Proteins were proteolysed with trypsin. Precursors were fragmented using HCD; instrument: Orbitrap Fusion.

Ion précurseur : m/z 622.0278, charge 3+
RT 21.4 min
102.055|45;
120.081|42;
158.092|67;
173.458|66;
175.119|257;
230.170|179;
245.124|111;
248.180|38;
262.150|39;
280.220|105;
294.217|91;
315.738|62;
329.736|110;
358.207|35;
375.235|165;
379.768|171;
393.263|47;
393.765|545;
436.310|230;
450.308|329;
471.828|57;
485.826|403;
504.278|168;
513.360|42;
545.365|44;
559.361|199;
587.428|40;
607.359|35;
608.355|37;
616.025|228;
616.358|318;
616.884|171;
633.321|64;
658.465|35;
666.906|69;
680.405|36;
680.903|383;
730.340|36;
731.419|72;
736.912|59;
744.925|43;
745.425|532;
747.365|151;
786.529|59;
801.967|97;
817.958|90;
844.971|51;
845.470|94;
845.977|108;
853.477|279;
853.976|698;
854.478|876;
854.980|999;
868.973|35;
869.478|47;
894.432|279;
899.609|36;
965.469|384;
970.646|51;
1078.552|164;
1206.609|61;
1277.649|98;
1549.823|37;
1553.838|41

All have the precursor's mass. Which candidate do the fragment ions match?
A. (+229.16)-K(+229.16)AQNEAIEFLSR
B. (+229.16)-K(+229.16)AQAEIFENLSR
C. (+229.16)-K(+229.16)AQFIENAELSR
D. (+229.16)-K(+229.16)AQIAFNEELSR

Option D.

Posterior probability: 0.99
Ion assignments:
- y1, 175.119
- y2, 262.150
- y3, 375.235
- y4, 504.278
- y5, 633.321
- y6, 747.365
- y7, 894.432
- y8, 965.469
- y9, 1078.552
- y10, 1206.609
- y11, 1277.649
- b1, 587.428
- b1^2, 294.217
- b2, 658.465
- b2^2, 329.736
- b3, 786.529
- b3^2, 393.765
- b4, 899.609
- b4^2, 450.308
- b5, 970.646
- b5^2, 485.826
- b6^2, 559.361
- b8^2, 680.903
- b9^2, 745.425
- b10^2, 801.967
- y1-NH3, 158.092
- y2-NH3, 245.124
- y3-NH3, 358.207
- y6-NH3, 730.340
- b9-NH3^2, 736.912
- parent-H2O^3, 616.025
- parent-NH3^3, 616.358
- E immonium, 102.055
- F immonium, 120.081
- tag ion, 230.170